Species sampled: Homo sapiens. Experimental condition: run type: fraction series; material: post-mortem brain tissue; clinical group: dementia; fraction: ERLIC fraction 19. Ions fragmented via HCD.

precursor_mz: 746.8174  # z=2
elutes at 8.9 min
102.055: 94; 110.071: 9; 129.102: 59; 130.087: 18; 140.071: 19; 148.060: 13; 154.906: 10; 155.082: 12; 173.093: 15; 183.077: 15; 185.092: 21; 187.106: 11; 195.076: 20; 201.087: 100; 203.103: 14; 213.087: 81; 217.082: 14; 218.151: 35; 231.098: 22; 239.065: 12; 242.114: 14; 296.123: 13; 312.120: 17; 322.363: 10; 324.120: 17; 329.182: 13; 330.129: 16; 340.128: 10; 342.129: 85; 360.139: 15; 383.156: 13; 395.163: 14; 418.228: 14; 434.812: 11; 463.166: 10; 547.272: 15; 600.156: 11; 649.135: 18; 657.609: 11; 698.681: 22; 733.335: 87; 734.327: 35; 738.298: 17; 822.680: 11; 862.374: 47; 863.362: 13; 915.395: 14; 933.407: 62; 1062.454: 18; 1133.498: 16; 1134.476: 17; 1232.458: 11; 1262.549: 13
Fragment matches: 218.15 -> y2 +AK, 418.23 -> y4 +AE, 547.27 -> y5 +E, 733.34 -> y7 +GE, 862.37 -> y8 +E, 933.41 -> y9 +A, 1062.45 -> y10 +E, 1133.50 -> y11 +A, 1262.55 -> y12 +E, 231.10 -> b2 +ET, 360.14 -> b3 +E, 129.10 -> y1-18, 130.09 -> y1-17, 329.18 -> y3-18, 915.40 -> y9-18, 213.09 -> b2-18, 342.13 -> b3-18, 102.06 -> a1, 203.10 -> a2, 738.30 -> parent-17^2, 173.09 -> internal EA-28, 183.08 -> internal EA-18, 201.09 -> internal EA, 312.12 -> internal EAE-18, 330.13 -> internal EAE
Candidate sequences: {"ETEAEAEGEEAEAK": "99%"}
Mods: none; Molecular formula: C59H93N15O30; Share of listed intensity explained: 69%; Protein: Neurofilament medium polypeptide (NEFM, P07197); Order not shown by the fragments: E1-T2, G8-E9, A11-E12, A13-K14